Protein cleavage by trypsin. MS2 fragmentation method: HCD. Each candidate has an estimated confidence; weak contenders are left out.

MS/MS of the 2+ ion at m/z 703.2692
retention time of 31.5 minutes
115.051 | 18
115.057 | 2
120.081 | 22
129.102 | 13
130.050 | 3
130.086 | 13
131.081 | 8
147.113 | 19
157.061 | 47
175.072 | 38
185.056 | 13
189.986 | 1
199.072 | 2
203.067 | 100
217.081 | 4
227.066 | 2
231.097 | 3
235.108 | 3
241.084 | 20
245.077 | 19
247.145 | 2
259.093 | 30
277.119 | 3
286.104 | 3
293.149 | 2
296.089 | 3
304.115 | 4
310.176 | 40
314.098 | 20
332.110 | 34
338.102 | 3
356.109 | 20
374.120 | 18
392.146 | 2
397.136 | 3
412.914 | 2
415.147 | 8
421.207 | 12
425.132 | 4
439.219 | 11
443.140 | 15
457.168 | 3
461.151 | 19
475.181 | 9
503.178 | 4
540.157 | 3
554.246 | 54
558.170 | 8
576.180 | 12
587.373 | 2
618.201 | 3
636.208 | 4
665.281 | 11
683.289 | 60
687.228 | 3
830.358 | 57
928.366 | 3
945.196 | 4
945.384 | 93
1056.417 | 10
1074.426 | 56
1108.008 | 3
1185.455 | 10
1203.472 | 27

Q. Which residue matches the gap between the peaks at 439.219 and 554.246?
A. A gap of 115.027 fits aspartate (D), residue mass 115.027.

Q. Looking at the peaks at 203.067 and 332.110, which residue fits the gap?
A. The residue mass of glutamate (E) is 129.043, which matches the gap of 129.043.

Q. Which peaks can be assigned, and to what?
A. 120.081 -> imm. F, 129.102 -> y(1)-H2O, 130.086 -> y(1)-NH3, 147.113 -> y(1), 175.072 -> a(2), 185.056 -> b(2)-H2O, 203.067 -> b(2), 217.081 -> internal-DE-CO, 227.066 -> internal-DE-H2O, 231.097 -> internal-EE-CO, 241.084 -> internal-EE-H2O, 245.077 -> internal-DE, 259.093 -> internal-EE, 277.119 -> internal-FQ(deam), 293.149 -> y(2)-NH3, 304.115 -> a(3), 310.176 -> y(2), 314.098 -> b(3)-H2O, 332.110 -> b(3), 356.109 -> internal-DEE-H2O, 374.120 -> internal-DEE, 392.146 -> internal-EDF, 421.207 -> y(3)-H2O, 439.219 -> y(3), 443.140 -> b(4)-H2O, 461.151 -> b(4), 554.246 -> y(4), 558.170 -> b(5)-H2O, 576.180 -> b(5), 665.281 -> y(5)-H2O, 683.289 -> y(5), 830.358 -> y(6), 928.366 -> y(7)-NH3, 945.384 -> y(7), 1056.417 -> y(8)-H2O, 1074.426 -> y(8), 1185.455 -> y(9)-H2O, 1203.472 -> y(9)

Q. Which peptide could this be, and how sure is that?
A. SDEEDFQ(deam)DEYK, very strong

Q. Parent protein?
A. Sarcoplasmic reticulum histidine-rich calcium-binding protein (HRC, P23327), residues 401 to 411.